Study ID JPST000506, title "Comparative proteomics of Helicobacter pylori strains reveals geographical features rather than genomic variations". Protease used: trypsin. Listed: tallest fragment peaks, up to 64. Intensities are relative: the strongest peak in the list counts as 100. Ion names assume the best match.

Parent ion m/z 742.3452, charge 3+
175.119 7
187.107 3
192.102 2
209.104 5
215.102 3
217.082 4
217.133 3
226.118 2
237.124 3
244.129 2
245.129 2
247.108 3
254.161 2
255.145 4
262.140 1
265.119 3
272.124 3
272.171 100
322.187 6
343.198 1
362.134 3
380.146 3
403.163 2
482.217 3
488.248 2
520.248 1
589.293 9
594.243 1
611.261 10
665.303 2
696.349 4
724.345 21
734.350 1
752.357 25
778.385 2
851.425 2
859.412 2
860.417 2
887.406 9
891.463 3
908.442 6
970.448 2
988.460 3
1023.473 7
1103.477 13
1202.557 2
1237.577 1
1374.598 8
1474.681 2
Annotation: 175.119: y1, 272.171: y2, 488.248: y4, 589.293: y5, 752.357: y6, 851.425: y7, 908.442: y8, 1023.473: y9, 1237.577: y11, 209.104: b2, 322.187: b3, 482.217: b4, 611.261: b5, 724.345: b6, 887.406: b7, 988.460: b8, 1103.477: b9, 1202.557: b10, 1374.598: b12, 254.161: y2-H2O, 255.145: y2-NH3, 734.350: y6-H2O, 970.448: b8-H2O, 696.349: a6, 859.412: a7, 187.107: int. DV-CO, 215.102: int. DV, 217.082: int. TD, 237.124: int. YT-CO, 247.108: int. YT-H2O, 265.119: int. YT, 272.124: int. VDG, 362.134: int. YTD-H2O, 380.146: int. YTD, 403.163: int. LC(+57.02)E, 860.417: a7 M+1
Candidate: AHLC(+57.02)EIYTDVDGVYTTDPR 99%
Mods: carbamidomethylation on C4
Elemental formula: C96H145N25O34S
Monoisotopic mass: 2224.0106 Da
Mass error: +1.4 ppm
Explained intensity: 92%
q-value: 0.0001
Source protein: Aspartokinase (lysC, O25827)
Precursor neutral mass: 2224.014 Da